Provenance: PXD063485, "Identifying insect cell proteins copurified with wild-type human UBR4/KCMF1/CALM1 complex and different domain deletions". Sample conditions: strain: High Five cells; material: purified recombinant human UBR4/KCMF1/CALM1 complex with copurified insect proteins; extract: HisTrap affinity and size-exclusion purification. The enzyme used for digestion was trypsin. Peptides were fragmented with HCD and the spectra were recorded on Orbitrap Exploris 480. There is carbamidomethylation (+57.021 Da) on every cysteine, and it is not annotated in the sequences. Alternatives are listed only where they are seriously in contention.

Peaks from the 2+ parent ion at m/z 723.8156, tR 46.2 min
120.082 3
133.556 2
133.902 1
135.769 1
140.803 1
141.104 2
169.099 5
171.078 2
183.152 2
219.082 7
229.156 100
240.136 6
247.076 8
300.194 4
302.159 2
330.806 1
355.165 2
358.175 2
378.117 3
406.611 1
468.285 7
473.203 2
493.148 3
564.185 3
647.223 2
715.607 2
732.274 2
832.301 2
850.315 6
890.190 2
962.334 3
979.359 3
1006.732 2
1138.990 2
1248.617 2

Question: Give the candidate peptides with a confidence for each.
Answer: DMMDATNAEPAAPI - 0.99

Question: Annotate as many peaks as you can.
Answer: 229.156 y2; 300.194 y3; 468.285 y5; 247.076 b2; 378.117 b3; 493.148 b4; 564.185 b5; 850.315 b8; 979.359 b9; 647.223 b6-H2O; 832.301 b8-H2O; 962.334 b9-NH3; 219.082 a2; 141.104 internal PA-CO; 169.099 internal PA; 240.136 internal PAA; 358.175 internal ATNA

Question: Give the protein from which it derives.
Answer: Sequestosome-1-like isoform X1 (LOC113496361, A0A7E5VT66), residues 430 to 443.

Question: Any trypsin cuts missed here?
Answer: No missed cleavages.